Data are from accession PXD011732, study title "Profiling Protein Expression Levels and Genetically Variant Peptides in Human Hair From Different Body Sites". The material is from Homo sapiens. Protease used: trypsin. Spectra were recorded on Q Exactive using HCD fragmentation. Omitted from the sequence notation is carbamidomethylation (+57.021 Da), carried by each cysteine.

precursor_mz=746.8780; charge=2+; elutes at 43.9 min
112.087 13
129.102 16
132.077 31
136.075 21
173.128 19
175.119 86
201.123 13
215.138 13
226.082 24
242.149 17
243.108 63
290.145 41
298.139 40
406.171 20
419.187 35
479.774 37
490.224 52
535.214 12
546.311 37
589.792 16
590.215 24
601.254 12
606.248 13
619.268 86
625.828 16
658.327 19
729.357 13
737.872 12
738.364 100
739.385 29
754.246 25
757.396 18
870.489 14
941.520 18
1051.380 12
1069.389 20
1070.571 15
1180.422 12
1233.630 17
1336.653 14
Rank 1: NQYEALVETNRR [99%]
Molecular formula: C62H101N21O22
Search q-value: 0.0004
Protein: Keratin, type I cuticular Ha3-II (KRT33B, Q14525)
Location: 230-241
Taxon: Homo sapiens
Observed mass: 1491.741 Da
Peak assignments: 175.12 (y1), 546.31 (y4), 479.77 (y8 2+), 625.83 (y10 2+), 243.11 (b2), 406.17 (b3), 535.21 (b4), 606.25 (b5), 658.33 (y5-NH3), 757.40 (y6-NH3), 941.52 (y8-NH3), 1233.63 (y10-NH3), 226.08 (b2-NH3), 737.87 (precursor-H2O 2+), 738.36 (precursor-NH3 2+), 112.09 (immonium R-NH3), 136.08 (immonium Y)